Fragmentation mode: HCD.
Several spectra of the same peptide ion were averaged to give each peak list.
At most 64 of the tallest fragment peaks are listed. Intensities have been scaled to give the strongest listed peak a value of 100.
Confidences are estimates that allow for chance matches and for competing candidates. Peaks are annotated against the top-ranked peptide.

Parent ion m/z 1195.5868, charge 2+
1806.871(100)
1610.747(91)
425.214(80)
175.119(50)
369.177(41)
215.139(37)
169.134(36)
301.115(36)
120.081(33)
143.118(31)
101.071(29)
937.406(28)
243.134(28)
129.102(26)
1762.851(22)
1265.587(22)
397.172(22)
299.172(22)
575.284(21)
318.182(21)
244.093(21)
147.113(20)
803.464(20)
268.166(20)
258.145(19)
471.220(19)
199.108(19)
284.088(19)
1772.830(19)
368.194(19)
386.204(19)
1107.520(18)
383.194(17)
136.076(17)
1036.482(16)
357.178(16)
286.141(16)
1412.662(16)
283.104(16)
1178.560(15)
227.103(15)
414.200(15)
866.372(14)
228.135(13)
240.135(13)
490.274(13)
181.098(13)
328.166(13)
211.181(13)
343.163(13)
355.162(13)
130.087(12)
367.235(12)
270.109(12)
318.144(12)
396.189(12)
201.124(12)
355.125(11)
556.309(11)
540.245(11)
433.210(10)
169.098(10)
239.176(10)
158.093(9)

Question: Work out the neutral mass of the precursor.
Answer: 2389.159 Da, where the mass equals 2 times (m/z − 1.00728).

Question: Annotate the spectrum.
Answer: 175.119 [y(1) +R] | 425.214 [y(3) +SY] | 540.245 [y(4) +D] | 866.372 [y(6) +YY] | 937.406 [y(7) +A] | 1036.482 [y(8) +V] | 1107.520 [y(9) +A] | 1178.560 [y(10) +A] | 1265.587 [y(11) +S] | 1412.662 [y(12) +F] | 1610.747 [y(14) +PT] | 1806.871 [y(16) +PV] | 299.172 [b(3) +AVQ] | 414.200 [b(4) +N[+0.9840]] | 471.220 [b(5) +G] | 158.093 [y(1)-17] | 396.189 [b(4)-18] | 397.172 [b(4)-17] | 143.118 [a(2)] | 386.204 [a(4)] | 181.098 [internal-PT-18] | 199.108 [internal-PT] | 228.135 [internal-VQ] | 244.093 [internal-QN[+0.9840]] | 268.166 [internal-GIP] | 286.141 [internal-N[+0.9840]GI] | 301.115 [internal-QN[+0.9840]G] | 343.163 [internal-VQN[+0.9840]] | 367.235 [internal-GIPV] | 383.194 [internal-N[+0.9840]GIP] | 433.210 [internal-PTFS] | 575.284 [internal-PTFSAA] | 101.071 [Q immonium] | 120.081 [F immonium] | 136.076 [Y immonium]

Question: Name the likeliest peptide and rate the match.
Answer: AVQN[+0.9840]GIPVPTFSAAVAYYDSYR (secure)

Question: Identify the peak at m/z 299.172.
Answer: The peak at m/z 299.172 is b(3): the first 3 residues (AVQ), charge 1+.

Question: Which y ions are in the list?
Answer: y1, y3, y4, y6, y7, y8, y9, y10, y11, y12, y14 and y16.

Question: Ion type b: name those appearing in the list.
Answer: b3, b4 and b5.